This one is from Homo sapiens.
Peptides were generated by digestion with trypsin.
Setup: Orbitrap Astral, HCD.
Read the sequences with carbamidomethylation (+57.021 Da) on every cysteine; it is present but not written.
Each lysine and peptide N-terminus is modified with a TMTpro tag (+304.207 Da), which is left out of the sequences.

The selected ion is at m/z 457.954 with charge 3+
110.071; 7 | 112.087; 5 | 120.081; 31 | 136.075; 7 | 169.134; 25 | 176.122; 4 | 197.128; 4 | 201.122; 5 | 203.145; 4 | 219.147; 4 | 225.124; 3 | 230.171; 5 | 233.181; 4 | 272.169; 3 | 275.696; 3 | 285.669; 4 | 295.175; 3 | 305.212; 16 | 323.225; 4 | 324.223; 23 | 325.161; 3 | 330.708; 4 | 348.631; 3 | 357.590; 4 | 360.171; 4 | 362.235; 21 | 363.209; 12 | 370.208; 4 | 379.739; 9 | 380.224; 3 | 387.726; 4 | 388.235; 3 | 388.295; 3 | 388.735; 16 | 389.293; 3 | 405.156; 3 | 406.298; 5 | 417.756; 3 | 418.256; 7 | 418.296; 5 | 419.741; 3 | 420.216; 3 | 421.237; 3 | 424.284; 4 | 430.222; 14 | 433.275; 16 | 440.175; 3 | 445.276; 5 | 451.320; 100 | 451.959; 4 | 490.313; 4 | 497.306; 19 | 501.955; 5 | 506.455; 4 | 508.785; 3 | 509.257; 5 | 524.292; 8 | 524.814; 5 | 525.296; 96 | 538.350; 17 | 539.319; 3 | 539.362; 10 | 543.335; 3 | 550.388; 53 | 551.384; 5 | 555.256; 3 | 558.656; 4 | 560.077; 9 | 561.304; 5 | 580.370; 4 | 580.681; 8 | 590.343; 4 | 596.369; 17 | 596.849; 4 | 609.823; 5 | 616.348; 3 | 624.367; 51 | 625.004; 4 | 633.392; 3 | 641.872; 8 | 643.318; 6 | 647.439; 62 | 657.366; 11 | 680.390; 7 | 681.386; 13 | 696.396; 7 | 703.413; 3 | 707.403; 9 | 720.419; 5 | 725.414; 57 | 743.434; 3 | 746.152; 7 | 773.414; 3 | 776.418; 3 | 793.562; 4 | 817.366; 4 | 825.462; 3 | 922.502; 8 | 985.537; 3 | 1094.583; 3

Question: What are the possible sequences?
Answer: GYVTPVK (prob. 98%)

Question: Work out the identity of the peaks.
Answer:
451.320  y1 +K
550.388  y2 +V
275.696  y2^2
647.439  y3 +P
324.223  y3^2
424.284  y5^2 +VT
362.235  b1 +G
525.296  b2 +Y
624.367  b3 +V
725.414  b4 +T
707.403  b4-18
497.306  a2
596.369  a3
169.134  internal PV-28
197.128  internal PV
201.122  internal VT
136.075  Y immonium
305.212  intact tag

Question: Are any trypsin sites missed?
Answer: Count: 0.